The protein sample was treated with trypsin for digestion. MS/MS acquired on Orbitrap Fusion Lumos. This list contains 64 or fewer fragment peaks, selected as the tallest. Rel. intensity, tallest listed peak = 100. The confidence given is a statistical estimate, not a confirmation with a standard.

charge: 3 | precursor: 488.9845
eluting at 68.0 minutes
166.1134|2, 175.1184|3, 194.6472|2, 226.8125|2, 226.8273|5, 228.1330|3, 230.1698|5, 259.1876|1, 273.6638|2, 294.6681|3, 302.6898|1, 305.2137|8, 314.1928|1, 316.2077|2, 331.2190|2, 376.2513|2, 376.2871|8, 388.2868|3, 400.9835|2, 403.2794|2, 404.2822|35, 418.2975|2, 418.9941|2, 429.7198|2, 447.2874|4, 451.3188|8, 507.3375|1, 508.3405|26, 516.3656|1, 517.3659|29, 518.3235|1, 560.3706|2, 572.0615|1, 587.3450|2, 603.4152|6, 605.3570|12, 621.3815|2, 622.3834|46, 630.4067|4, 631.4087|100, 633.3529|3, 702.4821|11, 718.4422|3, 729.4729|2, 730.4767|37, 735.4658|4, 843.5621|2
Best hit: (+304.21)-VINVINGK(+304.21)
ID confidence: very high
Mods: a TMTpro tag on the N-terminus and a TMTpro tag on K8
Chemical formula: C54[13C]14H119N13[15N]4O17
Share of listed intensity explained: 83%
Observed mass: 1463.932 Da
Peak annotations:
166.1134|2 (n/a), 175.1184|3 (n/a), 194.6472|2 (n/a), 226.8125|2 (n/a), 226.8273|5 (n/a), 228.1330|3 (internal IN), 230.1698|5 (n/a), 259.1876|1 (n/a), 273.6638|2 (n/a), 294.6681|3 (n/a), 302.6898|1 (n/a), 305.2137|8 (cleaved tag), 314.1928|1 (n/a), 316.2077|2 (n/a), 331.2190|2 (n/a), 376.2513|2 (n/a), 376.2871|8 (a1+), 388.2868|3 (n/a), 400.9835|2 (n/a), 403.2794|2 (n/a), 404.2822|35 (b1+), 418.2975|2 (n/a), 418.9941|2 (n/a), 429.7198|2 (n/a), 447.2874|4 (n/a), 451.3188|8 (y1+), 507.3375|1 (n/a), 508.3405|26 (y2+), 516.3656|1 (n/a), 517.3659|29 (b2+), 518.3235|1 (n/a), 560.3706|2 (n/a), 572.0615|1 (n/a), 587.3450|2 (n/a), 603.4152|6 (a3+), 605.3570|12 (y3-NH3+), 621.3815|2 (n/a), 622.3834|46 (y3+), 630.4067|4 (n/a), 631.4087|100 (b3+), 633.3529|3 (n/a), 702.4821|11 (a4+), 718.4422|3 (y4-NH3+), 729.4729|2 (n/a), 730.4767|37 (b4+), 735.4658|4 (y4+), 843.5621|2 (b5+)